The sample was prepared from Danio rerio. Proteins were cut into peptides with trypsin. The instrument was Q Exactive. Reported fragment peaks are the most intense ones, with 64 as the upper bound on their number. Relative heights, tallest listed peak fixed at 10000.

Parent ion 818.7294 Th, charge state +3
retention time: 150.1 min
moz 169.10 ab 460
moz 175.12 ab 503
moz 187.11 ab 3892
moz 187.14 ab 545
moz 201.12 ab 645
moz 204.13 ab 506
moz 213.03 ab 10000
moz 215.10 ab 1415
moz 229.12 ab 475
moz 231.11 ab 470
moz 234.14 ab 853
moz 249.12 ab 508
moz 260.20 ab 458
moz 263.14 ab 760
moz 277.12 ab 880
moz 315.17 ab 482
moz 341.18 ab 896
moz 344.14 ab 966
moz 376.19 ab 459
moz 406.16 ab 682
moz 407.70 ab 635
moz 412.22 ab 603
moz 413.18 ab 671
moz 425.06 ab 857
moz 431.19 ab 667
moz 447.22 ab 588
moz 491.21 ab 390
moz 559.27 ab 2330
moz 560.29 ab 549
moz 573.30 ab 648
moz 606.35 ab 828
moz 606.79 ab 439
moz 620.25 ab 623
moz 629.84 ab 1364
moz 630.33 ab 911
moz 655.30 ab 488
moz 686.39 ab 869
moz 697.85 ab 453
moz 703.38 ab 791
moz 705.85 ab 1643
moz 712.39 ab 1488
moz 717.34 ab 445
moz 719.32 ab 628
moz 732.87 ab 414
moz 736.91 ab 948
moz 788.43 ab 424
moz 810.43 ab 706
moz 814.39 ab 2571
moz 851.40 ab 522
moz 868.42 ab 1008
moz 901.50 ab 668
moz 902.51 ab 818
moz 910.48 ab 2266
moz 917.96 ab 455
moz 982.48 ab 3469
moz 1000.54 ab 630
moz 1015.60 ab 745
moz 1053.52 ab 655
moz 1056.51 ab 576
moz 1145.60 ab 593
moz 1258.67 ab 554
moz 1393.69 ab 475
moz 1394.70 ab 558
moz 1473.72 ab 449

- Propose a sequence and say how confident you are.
  DVEFEVVGDAPDKAPAPSAPEEGK, 0.99

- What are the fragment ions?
  187.11 is a2, 982.48 is y10, 814.39 is y8, 559.27 is y5, 215.10 is b2, 868.42 is y18^2, 344.14 is b3, 341.18 is internal PDK, 406.16 is internal EFE, 1053.52 is y11, 407.70 is y8^2, 719.32 is b6, 620.25 is b5, 412.22 is internal APDK, 1394.70 is y14 13C, 204.13 is y2, 315.17 is y3-18, 1393.69 is y14, 376.19 is internal VEF, 917.96 is y19^2, 717.34 is y7, 732.87 is y15^2, 491.21 is b4

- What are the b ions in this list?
  b2, b3, b4, b5 and b6.

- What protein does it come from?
  SUMO-activating enzyme subunit 2 (uba2, Q7SXG4), residues 546 to 569.